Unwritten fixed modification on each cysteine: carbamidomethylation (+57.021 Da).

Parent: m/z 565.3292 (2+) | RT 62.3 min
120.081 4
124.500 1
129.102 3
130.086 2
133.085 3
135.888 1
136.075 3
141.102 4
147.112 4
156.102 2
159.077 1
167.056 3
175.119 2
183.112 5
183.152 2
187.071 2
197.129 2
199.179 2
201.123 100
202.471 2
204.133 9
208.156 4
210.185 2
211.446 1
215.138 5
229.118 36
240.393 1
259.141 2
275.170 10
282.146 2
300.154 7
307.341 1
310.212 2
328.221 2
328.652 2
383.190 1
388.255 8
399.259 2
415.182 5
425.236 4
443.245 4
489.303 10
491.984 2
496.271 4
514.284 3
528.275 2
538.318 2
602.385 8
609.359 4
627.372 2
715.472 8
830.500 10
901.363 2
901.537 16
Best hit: DLADLLTLAGK
Match confidence: confident, 99%
Runners-up: n/a
Modified residues: none; Chemical formula: C50H88N12O17; Monoisotopic mass: 1128.6390 Da; Matched intensity: 77%; Bond coverage: 9 of 10; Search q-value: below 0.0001
Annotated peaks:
120.081 4 unassigned
124.500 1 unassigned
129.102 3 y1-H2O
130.086 2 y1-NH3
133.085 3 unassigned
135.888 1 unassigned
136.075 3 unassigned
141.102 4 unassigned
147.112 4 y1
156.102 2 unassigned
159.077 1 internal-AD-CO
167.056 3 unassigned
175.119 2 unassigned
183.112 5 unassigned
183.152 2 unassigned
187.071 2 internal-AD
197.129 2 internal-LT-H2O
199.179 2 unassigned
201.123 100 a2
202.471 2 unassigned
204.133 9 y2
208.156 4 unassigned
210.185 2 unassigned
211.446 1 unassigned
215.138 5 internal-LT
229.118 36 b2
240.393 1 unassigned
259.141 2 unassigned
275.170 10 y3
282.146 2 b3-H2O
300.154 7 b3
307.341 1 unassigned
310.212 2 internal-LLT-H2O
328.221 2 internal-LLT
328.652 2 unassigned
383.190 1 unassigned
388.255 8 y4
399.259 2 internal-LTLA
415.182 5 b4
425.236 4 unassigned
443.245 4 unassigned
489.303 10 y5
491.984 2 unassigned
496.271 4 unassigned
514.284 3 unassigned
528.275 2 unassigned
538.318 2 unassigned
602.385 8 y6
609.359 4 unassigned
627.372 2 unassigned
715.472 8 y7
830.500 10 y8
901.363 2 unassigned
901.537 16 y9

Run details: For digestion, trypsin was used. These are HCD spectra acquired on Q Exactive.